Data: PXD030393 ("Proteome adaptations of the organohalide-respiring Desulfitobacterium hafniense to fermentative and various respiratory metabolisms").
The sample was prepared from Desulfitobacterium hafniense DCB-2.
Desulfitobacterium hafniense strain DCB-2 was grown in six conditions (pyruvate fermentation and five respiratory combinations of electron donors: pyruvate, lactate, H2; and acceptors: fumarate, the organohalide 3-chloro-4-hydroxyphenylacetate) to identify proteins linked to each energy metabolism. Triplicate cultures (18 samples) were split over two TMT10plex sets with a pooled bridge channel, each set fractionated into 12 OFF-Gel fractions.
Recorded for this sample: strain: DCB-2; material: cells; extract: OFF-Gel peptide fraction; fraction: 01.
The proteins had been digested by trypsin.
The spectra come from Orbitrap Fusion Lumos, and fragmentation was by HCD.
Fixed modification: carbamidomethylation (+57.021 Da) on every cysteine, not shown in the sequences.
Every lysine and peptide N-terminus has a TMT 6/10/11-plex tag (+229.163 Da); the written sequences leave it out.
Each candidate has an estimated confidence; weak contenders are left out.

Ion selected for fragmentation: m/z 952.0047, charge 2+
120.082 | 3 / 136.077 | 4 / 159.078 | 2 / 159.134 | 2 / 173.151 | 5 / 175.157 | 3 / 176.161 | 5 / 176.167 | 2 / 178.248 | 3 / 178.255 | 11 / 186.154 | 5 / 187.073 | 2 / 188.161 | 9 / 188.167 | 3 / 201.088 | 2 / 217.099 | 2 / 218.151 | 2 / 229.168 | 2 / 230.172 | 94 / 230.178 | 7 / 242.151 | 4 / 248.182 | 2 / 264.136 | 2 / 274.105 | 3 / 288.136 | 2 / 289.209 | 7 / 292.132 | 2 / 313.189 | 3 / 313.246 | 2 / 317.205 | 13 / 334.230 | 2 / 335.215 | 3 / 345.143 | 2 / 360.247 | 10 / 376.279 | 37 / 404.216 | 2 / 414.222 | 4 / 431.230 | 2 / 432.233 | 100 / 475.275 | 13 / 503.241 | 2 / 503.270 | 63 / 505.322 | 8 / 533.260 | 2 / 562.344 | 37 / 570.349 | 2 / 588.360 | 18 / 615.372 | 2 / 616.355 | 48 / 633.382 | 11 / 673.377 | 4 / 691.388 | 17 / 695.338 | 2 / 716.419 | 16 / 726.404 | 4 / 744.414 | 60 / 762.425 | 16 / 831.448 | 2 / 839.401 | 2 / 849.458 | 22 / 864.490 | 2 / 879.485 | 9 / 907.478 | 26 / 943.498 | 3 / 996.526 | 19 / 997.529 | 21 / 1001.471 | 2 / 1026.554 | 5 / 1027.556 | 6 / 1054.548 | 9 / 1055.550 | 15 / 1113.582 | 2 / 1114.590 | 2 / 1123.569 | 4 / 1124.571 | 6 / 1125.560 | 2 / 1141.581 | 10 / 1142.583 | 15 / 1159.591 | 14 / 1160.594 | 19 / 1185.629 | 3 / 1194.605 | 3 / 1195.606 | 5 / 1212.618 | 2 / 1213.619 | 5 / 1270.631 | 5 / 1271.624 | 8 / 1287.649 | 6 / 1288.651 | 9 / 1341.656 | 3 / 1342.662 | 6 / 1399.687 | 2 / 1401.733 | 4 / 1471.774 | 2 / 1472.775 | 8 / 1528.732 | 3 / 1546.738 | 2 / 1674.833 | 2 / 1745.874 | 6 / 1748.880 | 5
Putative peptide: SDALQYFSAEGEK
Estimated confidence: 99%
Calculated monoisotopic mass: 1901.9777 Da
Error: +9.0 ppm
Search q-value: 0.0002
From protein: Threonine--tRNA ligase (thrS, B8FZH0)
Protein's organism: Desulfitobacterium hafniense
Neutral mass: 1901.995 Da
Residues whose order the peaks leave open: none
Fragment annotation: 376.28 = y1, 505.32 = y2, 562.34 = y3, 691.39 = y4, 762.43 = y5, 849.46 = y6, 996.53 = y7, 1159.59 = y8, 1287.65 = y9, 1471.77 = y11, 317.21 = b1, 432.23 = b2, 503.27 = b3, 616.36 = b4, 744.41 = b5, 907.48 = b6, 1054.55 = b7, 1141.58 = b8, 1212.62 = b9, 1341.66 = b10, 673.38 = y4-H2O, 831.45 = y6-H2O, 1270.63 = y9-NH3, 414.22 = b2-H2O, 726.40 = b5-H2O, 1123.57 = b8-H2O, 1194.61 = b9-H2O, 289.21 = a1, 475.28 = a3, 588.36 = a4, 716.42 = a5, 879.49 = a6, 1026.55 = a7, 1113.58 = a8, 943.50 = prec-NH3++, 159.08 = internal SA, 187.07 = internal DA, 201.09 = internal AE, 242.15 = internal LQ, 264.14 = internal QY-CO, 292.13 = internal QY, 313.19 = internal ALQ, 345.14 = internal SAEG, 120.08 = immonium F, 136.08 = immonium Y, 230.17 = whole tag, 997.53 = y7 iso1, 1027.56 = a7 iso1, 1114.59 = a8 iso1, 1160.59 = y8 iso1, 1288.65 = y9 iso1